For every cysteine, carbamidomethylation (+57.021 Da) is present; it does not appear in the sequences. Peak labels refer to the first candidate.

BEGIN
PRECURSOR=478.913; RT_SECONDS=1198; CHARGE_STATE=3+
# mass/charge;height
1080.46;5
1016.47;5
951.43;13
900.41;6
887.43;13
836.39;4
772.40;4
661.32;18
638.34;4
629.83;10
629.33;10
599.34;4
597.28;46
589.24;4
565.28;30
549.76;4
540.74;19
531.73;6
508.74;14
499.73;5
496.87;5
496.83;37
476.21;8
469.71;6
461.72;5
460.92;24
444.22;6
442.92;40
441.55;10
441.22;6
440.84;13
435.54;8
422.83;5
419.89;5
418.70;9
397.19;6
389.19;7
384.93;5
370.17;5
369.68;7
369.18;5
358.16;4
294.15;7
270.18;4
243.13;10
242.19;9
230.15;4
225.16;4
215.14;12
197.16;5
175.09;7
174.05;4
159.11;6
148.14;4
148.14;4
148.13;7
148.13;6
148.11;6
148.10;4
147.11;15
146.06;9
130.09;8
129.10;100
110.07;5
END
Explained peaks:
- 147.11: y1
- 294.15: y2
- 836.39: y6
- 418.70: y6^2+
- 951.43: y7
- 476.21: y7^2+
- 1080.46: y8
- 540.74: y8^2+
- 597.28: y9^2+
- 661.32: y10^2+
- 441.22: y10^3+
- 242.19: b2
- 599.34: b5
- 129.10: y1-H2O
- 130.09: y1-NH3
- 230.15: y2-CH4SO
- 772.40: y6-CH4SO
- 887.43: y7-CH4SO
- 444.22: y7-CH4SO^2+
- 1016.47: y8-CH4SO
- 508.74: y8-CH4SO^2+
- 531.73: y8-H2O^2+
- 565.28: y9-CH4SO^2+
- 629.33: y10-CH4SO^2+
- 225.16: b2-NH3
- 358.16: internal IED
- 441.55: y10^3+ iso1
- 629.83: y10-CH4SO^2+ iso1
Shortlist: {"LKIEDQEREM[+15.9949]K": 0.99}
Modifications: oxidation on M10
Backbone bonds with an ion: 7 of 10
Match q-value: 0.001
Neutral mass: 1433.717 Da

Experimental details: The sample was prepared from Homo sapiens. Structural study of the dynactin complex combining cryo-EM with crosslinking mass spectrometry to build models of the shoulder and pointed end. Purified dynactin was crosslinked with BS3, digested, and crosslinked peptides were enriched by strong cation exchange and size exclusion chromatography fractionation before LC-MS/MS; crosslinks support subunit assignment. Recorded for this sample: run type: fraction series; material: purified dynactin complex from brain; treatment: BS3 crosslinking; dose: 1.5 mM BS3; time: 2 hours crosslinking at 4 °C; extract: strong cation exchange crosslink enrichment; fraction: SCX fractions 22-23. Proteolysis: trypsin. These spectra were measured on Orbitrap Fusion Lumos.